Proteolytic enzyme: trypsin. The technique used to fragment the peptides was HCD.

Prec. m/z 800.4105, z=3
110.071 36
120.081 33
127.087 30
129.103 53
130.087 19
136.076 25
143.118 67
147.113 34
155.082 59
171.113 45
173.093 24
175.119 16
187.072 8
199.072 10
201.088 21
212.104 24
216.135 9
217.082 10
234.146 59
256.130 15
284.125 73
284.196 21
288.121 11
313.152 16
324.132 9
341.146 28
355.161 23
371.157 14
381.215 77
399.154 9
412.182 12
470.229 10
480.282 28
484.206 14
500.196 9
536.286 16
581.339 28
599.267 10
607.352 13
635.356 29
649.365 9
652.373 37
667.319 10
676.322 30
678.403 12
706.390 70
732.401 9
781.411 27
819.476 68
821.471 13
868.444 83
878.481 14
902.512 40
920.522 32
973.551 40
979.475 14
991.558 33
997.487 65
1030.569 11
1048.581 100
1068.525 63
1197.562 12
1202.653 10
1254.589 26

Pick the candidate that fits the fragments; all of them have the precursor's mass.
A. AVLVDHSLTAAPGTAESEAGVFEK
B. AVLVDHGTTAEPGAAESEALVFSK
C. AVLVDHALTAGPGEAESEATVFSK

C. Matched b and y ions by option: 4 for A, 7 for B and 21 for C.

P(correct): 99%
What each peak is: b11 (1048.581); y8 (868.444); y3 (381.215); int. PGE (284.125); b7 (706.390); b8 (819.476); a2 (143.118); y9 (997.487); y10 (1068.525); int. GP (155.082); y2 (234.146); y1-H2O (129.103); b2 (171.113); b10-H2O (973.551); b9-H2O (902.512); y6 (652.373); H immonium (110.071); y1 (147.113); b10 (991.558); F immonium (120.081); b9 (920.522); y13^2 (676.322); int. GP-CO (127.087); b6 (635.356); y4 (480.282); int. GPGE (341.146); y7 (781.411); y12 (1254.589); int. TA (173.093); int. GPG (212.104); int. PGEA (355.161); int. EA (201.088); b3 (284.196); y1-NH3 (130.087); y9-H2O (979.475); int. PGEAE (484.206); y11 (1197.562); b11-H2O (1030.569); int. AES (288.121); y13-H2O^2 (667.319); b13 (1202.653); int. ES (217.082); int. ES-H2O (199.072); y2-H2O (216.135); int. DHA (324.132); int. GE (187.072)